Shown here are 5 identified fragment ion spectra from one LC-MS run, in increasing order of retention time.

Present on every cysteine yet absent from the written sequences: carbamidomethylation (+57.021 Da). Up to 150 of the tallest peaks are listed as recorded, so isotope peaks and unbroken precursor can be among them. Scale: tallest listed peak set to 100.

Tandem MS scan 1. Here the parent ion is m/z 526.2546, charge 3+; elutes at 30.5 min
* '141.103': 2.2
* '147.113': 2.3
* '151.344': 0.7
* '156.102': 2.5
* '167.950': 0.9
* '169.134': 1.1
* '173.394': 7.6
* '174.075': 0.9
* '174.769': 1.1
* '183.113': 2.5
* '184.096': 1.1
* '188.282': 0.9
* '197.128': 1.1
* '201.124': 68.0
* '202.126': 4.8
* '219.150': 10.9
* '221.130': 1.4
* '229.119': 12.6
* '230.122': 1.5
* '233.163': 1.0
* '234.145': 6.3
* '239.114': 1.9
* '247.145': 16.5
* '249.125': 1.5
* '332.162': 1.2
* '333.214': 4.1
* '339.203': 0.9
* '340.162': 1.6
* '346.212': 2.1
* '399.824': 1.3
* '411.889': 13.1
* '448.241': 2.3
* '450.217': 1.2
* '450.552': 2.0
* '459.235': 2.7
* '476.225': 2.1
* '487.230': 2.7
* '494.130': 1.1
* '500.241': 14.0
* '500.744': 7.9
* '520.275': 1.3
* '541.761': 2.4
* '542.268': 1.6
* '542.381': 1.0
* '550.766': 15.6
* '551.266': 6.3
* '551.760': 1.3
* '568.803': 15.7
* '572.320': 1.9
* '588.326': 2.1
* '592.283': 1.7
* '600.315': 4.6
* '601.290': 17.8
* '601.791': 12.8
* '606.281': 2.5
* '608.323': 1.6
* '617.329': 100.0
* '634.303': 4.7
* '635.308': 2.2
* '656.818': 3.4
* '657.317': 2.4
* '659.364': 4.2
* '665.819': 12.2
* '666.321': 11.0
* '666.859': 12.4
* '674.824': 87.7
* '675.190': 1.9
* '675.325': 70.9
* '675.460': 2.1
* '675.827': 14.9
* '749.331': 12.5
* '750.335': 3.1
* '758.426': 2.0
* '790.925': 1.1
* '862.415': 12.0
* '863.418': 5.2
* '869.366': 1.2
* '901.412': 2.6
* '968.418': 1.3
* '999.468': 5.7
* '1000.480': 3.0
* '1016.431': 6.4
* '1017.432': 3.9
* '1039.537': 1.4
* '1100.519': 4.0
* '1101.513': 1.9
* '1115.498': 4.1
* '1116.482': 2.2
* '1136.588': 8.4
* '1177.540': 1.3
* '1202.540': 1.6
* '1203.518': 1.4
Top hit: DIFTTHLDGQ[Deamidated]DVSK, probability 95%
Precursor mass error: +0.2 ppm
Cleavages seen: 11 of 13
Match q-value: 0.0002
Species: Ferrimicrobium acidiphilum
Peak assignments:
ion	m/z
y1	147.113
y2	234.145
y3	333.214
y4	448.241
y6	634.303
y7	749.331
y8	862.415
y9	999.468
y9 2+	500.241
y10	1100.519
y10 2+	550.766
y11 2+	601.290
y12 2+	674.824
y12 3+	450.217
b2	229.119
y10-H2O 2+	541.761
y11-H2O 2+	592.283
y12-H2O 2+	665.819
a2	201.124
internal FT-CO	221.130
internal TH	239.114
internal FT	249.125
internal TTH	340.162
internal FTTH	487.230
a2 M+1	202.126
b2 M+1	230.122
y12 3+ M+1	450.552
y9 2+ M+1	500.744
y10-H2O 2+ M+1	542.268
y10 2+ M+1	551.266
y11 2+ M+1	601.791
y6 M+1	635.308
y12-H2O 2+ M+1	666.321
y12 2+ M+1	675.325
y12 2+ M+2	675.827
y7 M+1	750.335
y8 M+1	863.418
y10 M+1	1101.513

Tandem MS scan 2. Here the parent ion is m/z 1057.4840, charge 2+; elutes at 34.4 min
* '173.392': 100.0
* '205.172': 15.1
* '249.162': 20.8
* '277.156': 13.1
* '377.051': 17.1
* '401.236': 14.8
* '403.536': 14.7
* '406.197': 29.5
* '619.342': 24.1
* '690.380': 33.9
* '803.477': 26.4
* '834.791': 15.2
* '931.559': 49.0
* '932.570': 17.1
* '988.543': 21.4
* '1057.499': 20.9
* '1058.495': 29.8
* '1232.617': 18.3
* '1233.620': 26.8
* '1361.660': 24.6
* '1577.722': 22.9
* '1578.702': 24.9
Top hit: YLEMSQ[Deamidated]Q[Deamidated]DENALAGQLSSK, probability 95%
Precursor mass error: +0.6 ppm
Cleavages seen: 8 of 18
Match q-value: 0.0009
Species: Ferrimicrobium acidiphilum
Peak assignments:
ion	m/z
y6	619.342
y7	690.380
y10	988.543
y12	1232.617
y13	1361.660
y15	1577.722
b2	277.156
b3	406.197
a2	249.162
y12 M+1	1233.620

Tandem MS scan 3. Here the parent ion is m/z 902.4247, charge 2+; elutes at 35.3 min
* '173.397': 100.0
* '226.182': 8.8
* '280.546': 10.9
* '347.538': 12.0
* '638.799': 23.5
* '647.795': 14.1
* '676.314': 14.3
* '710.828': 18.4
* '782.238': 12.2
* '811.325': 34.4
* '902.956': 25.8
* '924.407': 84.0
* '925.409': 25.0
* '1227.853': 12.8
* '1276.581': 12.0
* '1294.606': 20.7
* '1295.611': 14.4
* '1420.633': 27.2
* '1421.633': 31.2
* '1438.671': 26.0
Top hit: DNIDTHDLPTTAGSYAL, probability 85%
Precursor mass error: +1.4 ppm
Cleavages seen: 5 of 16
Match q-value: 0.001
Species: Ferrimicrobium acidiphilum
Peak assignments:
ion	m/z
b7	811.325
b8	924.407
b12	1294.606
b12 2+	647.795
b13 2+	676.314
b14	1438.671
b12-H2O	1276.581
b12-H2O 2+	638.799
b14-H2O	1420.633
b14-NH3	1421.633
b14-H2O 2+	710.828
b8 M+1	925.409
b12 M+1	1295.611

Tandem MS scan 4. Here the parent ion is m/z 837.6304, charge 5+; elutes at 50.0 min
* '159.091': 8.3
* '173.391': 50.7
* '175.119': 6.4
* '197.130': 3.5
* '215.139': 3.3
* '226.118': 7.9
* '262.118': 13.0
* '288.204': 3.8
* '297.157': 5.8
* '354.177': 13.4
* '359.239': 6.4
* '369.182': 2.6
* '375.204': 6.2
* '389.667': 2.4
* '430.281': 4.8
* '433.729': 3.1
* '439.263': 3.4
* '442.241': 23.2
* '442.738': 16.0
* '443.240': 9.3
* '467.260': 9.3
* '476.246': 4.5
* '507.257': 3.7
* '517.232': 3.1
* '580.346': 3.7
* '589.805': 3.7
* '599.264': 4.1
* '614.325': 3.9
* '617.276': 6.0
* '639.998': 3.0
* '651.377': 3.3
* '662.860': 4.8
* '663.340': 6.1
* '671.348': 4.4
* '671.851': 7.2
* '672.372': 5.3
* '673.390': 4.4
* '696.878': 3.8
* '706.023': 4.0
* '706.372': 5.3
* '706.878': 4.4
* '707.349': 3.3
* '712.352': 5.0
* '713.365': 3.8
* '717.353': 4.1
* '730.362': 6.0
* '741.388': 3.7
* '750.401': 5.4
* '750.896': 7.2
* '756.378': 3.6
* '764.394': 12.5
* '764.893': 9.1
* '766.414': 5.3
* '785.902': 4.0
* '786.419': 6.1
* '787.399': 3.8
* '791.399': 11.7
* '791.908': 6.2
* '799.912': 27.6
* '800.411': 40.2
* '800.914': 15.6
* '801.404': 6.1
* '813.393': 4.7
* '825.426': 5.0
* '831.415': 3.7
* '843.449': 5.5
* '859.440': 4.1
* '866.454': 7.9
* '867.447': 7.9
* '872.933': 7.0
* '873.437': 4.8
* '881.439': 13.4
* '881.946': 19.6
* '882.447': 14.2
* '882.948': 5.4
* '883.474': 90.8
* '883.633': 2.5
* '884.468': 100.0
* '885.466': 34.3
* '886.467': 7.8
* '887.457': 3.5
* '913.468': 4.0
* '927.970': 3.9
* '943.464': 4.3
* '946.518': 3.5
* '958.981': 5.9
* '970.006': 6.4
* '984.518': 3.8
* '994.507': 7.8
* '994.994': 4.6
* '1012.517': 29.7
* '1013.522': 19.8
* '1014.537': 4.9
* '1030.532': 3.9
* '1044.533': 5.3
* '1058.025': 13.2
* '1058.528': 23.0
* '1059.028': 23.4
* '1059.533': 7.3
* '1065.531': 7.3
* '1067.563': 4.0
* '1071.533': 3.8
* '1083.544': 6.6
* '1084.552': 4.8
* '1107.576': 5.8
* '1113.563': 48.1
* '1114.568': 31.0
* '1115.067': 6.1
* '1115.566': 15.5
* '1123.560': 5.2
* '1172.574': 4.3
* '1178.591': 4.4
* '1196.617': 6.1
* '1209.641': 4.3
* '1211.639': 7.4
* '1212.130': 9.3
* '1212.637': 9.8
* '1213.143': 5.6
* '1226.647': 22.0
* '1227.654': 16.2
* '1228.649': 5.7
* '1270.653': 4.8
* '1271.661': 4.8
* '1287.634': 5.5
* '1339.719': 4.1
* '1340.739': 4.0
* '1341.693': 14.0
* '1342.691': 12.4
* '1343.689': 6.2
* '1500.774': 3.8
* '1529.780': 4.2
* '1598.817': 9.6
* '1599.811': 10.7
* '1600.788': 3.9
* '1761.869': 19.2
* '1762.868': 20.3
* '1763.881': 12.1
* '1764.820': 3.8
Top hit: FNLTPVAHNLYAWAYPGAAGILADSETLLTQ[Deamidated]PNNQAAIR as its M+1 isotope, probability 90%
Cleavages seen: 21 of 38
Species: Ferrimicrobium acidiphilum
Peak assignments:
ion	m/z
y1	175.119
y2	288.204
y3	359.239
y4	430.281
y7	786.419
y8	883.474
y8 2+	442.241
y9	1012.517
y10	1113.563
y11	1226.647
y12	1339.719
y24 2+	1211.639
b2	262.118
b3	375.204
b4	476.246
b6	672.372
b9	994.507
b11	1270.653
b12	1341.693
b12 2+	671.348
b13 2+	764.394
b14	1598.817
b14 2+	799.912
b15	1761.869
b15 2+	881.439
b20 2+	1058.025
y8-NH3	866.454
y8-NH3 2+	433.729
y29-H2O 2+	1529.780
b14-NH3 2+	791.399
b15-NH3 2+	872.933
internal PV	197.130
internal LT	215.139
internal PGA	226.118
internal PGAA	297.157
internal PGAAG	354.177
internal PGAAGI	467.260
imm. W	159.091
b12 2+ M+1	671.851
b13 2+ M+1	764.893
b14-NH3 2+ M+1	791.908
b14 2+ M+1	800.411
b14 2+ M+2	800.914
b15-NH3 2+ M+1	873.437
b15 2+ M+1	881.946
b15 2+ M+2	882.447
b15 2+ M+3	882.948
y9 M+1	1013.522
b20 2+ M+1	1058.528
b20 2+ M+2	1059.028
b20 2+ M+3	1059.533
y10 M+1	1114.568
y10 M+2	1115.566
y24 2+ M+1	1212.130
y24 2+ M+2	1212.637
y24 2+ M+3	1213.143
y11 M+1	1227.654
y11 M+2	1228.649
b11 M+1	1271.661
b12 M+1	1342.691
b12 M+2	1343.689
b14 M+1	1599.811
b15 M+1	1762.868
b15 M+2	1763.881

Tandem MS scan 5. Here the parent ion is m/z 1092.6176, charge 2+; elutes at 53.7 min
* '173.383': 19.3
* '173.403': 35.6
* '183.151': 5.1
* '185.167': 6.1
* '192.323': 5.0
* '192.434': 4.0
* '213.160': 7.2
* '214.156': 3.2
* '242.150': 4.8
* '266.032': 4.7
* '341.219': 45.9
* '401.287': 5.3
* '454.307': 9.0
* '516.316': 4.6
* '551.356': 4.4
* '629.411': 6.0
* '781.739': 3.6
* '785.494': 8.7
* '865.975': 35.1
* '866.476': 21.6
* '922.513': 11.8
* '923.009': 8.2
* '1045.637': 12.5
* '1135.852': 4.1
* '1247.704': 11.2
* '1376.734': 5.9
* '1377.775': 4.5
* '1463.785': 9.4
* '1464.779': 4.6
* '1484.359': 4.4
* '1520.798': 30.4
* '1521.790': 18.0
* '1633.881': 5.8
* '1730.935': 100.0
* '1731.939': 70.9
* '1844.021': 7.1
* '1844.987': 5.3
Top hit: VIQLPIGSESDFLGVIDLLR, probability 99%
Precursor mass error: +0.2 ppm
Cleavages seen: 12 of 19
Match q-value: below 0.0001
Species: Ferrimicrobium acidiphilum
Peak assignments:
ion	m/z
y3	401.287
y4	516.316
y7	785.494
y9	1045.637
y11	1247.704
y12	1376.734
y13	1463.785
y14	1520.798
y15	1633.881
y16	1730.935
y16 2+	865.975
y17	1844.021
y17 2+	922.513
b2	213.160
b3	341.219
b4	454.307
b5	551.356
a2	185.167
internal IQ-CO	214.156
internal IQ	242.150
y16 2+ M+1	866.476
y17 2+ M+1	923.009
y13 M+1	1464.779
y14 M+1	1521.790
y16 M+1	1731.939

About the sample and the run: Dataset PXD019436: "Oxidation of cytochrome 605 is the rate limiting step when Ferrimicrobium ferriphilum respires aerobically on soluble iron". organism=Ferrimicrobium acidiphilum DSM 19497. Sample details: run type: fraction series; strain: DSM 19497; material: cells; fraction: basic reverse phase fraction 06. Digestion enzyme: trypsin. Fragmentation: HCD; instrument: Orbitrap Fusion.